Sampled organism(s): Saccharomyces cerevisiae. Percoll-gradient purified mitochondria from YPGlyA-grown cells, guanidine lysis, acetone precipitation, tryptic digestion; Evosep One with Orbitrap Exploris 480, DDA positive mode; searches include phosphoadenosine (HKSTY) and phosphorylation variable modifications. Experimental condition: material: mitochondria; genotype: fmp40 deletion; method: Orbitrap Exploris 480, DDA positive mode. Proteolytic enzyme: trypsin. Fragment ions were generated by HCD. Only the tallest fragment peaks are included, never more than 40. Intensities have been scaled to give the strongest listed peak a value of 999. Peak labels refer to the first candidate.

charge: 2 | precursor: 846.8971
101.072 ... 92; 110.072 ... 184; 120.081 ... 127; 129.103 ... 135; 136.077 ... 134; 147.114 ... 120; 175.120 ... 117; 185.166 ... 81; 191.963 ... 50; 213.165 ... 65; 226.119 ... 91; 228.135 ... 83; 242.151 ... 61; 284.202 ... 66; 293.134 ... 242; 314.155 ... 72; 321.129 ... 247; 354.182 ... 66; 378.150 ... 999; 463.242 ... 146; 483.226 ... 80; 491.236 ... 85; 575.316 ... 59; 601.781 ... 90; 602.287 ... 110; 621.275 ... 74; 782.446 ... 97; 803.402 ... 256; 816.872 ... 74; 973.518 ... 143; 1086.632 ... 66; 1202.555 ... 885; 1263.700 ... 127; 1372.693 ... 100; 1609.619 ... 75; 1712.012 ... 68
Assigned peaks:
y1 147.114
y5 621.275
y10 1202.555
y10(2+) 601.781
y12 1372.693
b2 321.129
b3 378.150
b4 491.236
y1-18 129.103
a2 293.134
a4 463.242
int. PQ 226.119
int. PQQ 354.182
Imm-Q 101.072
Imm-F 120.081
y10(2+) iso1 602.287
Peptide: [+42.0106]-MFGLPQQEVSEEEK (confidence 90%)
PTMs: acetylation on the N-terminus | Molecular formula: C73H113N17O27S | Calculated monoisotopic mass: 1691.7713 Da | Cleavages seen: 5 of 13 | Organism: Saccharomyces cerevisiae | Measured neutral mass: 1691.780 Da